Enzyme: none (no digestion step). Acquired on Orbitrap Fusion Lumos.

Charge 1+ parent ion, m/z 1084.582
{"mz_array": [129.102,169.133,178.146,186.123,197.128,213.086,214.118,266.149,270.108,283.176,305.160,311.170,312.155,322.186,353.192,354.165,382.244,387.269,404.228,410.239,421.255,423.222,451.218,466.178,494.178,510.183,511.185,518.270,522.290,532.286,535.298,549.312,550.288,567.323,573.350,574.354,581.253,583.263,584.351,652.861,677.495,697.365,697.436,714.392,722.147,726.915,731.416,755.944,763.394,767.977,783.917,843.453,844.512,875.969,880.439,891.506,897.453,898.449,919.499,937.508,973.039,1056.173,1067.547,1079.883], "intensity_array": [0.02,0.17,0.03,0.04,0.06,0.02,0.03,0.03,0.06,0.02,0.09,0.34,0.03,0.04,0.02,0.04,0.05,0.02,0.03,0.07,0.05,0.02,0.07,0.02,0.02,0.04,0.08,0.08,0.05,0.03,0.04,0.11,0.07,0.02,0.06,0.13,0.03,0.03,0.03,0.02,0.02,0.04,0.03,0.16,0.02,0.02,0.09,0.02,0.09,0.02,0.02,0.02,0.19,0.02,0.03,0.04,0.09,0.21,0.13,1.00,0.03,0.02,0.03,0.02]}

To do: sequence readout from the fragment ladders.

Precursor (1+) at m/z 1084.582: neutral mass 1083.575 Da.

The y series goes from the C-terminus, and its starting value is water plus a proton (19.018):
y2 322.186: +303.168 = a gap (could be F + R, in either order)
y3 421.255: +99.069 = V
y4 535.298: +114.043 = N
y6 731.416: +196.118 = a gap (could be P + V, in either order)
y7 844.512: +113.096 = L/I
The whole peptide (MH+) lies 240.07 above the last y ion, matching a gap (could be C + H, in either order)

Beginning at a proton (1.007), read the b ions from the N-terminus:
b(n) 354.165: +353.158 = residues left unassigned
b(n) 451.218: +97.053 = P
b(n) 550.288: +99.070 = V
b(n) 763.394: +213.106 = a gap (could be G + R, or N + V, in either order)
b(n) 919.499: +156.105 = R
The gap from the last b ion to the whole peptide (MH+, less water) is 147.07, which corresponds to F

The steps fix {240.07}LPVNVRF, where a mass stands for residues that they leave open. L is written for L/I.

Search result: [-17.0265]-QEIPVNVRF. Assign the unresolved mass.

- [-17.0265]-QE: calculated 240.075, observed 240.07
Its calculated mass is 1083.571 Da, and the precursor gives 1083.575.

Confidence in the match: confident, 99%
Peak identities: a2 at 213.09, PVN internal at 311.17, y2 at 322.19, b3 at 354.17, PVNV internal at 410.24, y3 at 421.26, a4 at 423.22, b4 at 451.22, y4-NH3 at 518.27, a5 at 522.29, y4 at 535.30, b5 at 550.29, y6-NH3 at 714.39, y6 at 731.42, b7 at 763.39, y7 at 844.51, a8 at 891.51, b8 at 919.50, precursor-NH3 at 1067.55